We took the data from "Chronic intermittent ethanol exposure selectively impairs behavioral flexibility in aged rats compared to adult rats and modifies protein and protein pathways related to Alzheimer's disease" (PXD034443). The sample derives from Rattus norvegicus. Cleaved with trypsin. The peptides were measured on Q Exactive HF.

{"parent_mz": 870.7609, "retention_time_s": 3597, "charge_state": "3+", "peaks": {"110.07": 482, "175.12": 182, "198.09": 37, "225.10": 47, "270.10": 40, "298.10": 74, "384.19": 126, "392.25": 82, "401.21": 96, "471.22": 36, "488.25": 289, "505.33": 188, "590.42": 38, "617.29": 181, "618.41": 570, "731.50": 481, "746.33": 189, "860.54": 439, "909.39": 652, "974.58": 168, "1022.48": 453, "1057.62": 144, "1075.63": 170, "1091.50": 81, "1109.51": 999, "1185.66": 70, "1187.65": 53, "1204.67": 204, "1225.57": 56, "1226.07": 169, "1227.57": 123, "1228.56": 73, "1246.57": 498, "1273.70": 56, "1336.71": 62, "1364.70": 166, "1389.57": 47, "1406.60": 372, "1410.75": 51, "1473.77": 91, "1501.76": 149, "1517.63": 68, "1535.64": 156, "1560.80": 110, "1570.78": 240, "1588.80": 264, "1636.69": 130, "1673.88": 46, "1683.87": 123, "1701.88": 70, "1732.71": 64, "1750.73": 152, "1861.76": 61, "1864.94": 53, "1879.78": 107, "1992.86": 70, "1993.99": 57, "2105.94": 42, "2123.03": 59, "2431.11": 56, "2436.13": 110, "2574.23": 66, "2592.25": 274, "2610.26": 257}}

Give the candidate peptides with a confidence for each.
{"[+304.2071]-SLLLENTEC[+57.0215]HSIYEESPER": "99%"}

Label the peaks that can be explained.
  110.07 immonium H
  175.12 y1
  225.10 int(HS)
  270.10 int(C[+57.0215]H-CO)
  298.10 int(C[+57.0215]H)
  384.19 y3-NH3
  392.25 b1
  401.21 y3
  471.22 y4-NH3
  488.25 y4
  505.33 b2
  590.42 a3
  617.29 y5
  618.41 b3
  731.50 b4
  746.33 y6
  860.54 b5
  909.39 y7
  974.58 b6
  1022.48 y8
  1057.62 b7-H2O
  1075.63 b7
  1091.50 y9-H2O
  1109.51 y9
  1187.65 b8-NH3
  1204.67 b8
  1228.56 y10-H2O
  1246.57 y10
  1336.71 a9
  1364.70 b9
  1389.57 y11-NH3
  1406.60 y11
  1473.77 a10
  1501.76 b10
  1517.63 y12-H2O
  1535.64 y12
  1560.80 a11
  1570.78 b11-H2O
  1588.80 b11
  1636.69 y13
  1673.88 a12
  1683.87 b12-H2O
  1701.88 b12
  1732.71 y14-H2O
  1750.73 y14
  1861.76 y15-H2O
  1864.94 b13
  1879.78 y15
  1992.86 y16
  1993.99 b14
  2105.94 y17
  2123.03 b15
  2610.26 precursor